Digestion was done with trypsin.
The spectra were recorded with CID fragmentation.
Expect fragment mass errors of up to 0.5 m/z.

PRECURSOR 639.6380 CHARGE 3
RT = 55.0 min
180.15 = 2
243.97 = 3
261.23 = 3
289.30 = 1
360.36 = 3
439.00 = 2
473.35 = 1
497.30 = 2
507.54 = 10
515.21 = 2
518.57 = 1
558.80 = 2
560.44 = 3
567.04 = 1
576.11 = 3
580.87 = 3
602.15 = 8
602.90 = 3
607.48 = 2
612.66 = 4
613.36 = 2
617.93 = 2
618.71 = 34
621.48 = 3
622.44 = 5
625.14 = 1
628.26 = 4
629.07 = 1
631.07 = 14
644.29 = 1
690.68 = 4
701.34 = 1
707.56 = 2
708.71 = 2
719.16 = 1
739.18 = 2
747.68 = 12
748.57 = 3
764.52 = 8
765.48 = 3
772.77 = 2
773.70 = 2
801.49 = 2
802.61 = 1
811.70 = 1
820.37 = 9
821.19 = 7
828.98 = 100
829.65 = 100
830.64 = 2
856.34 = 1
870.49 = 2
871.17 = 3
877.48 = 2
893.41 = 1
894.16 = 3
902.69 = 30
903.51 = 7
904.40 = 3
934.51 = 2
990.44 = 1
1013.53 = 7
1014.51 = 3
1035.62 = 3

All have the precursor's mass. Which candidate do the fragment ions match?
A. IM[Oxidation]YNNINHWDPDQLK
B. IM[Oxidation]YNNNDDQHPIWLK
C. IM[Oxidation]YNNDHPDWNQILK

C

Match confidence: confident
Annotation:
b2	261.23
y8++	507.54
y14+++	602.15
y12++	747.68
b12++	772.77
y6	801.49
y6 iso1	802.61
y13++	828.98
b13++	829.65
y14++	902.69
y8	1013.53
y8 iso1	1014.51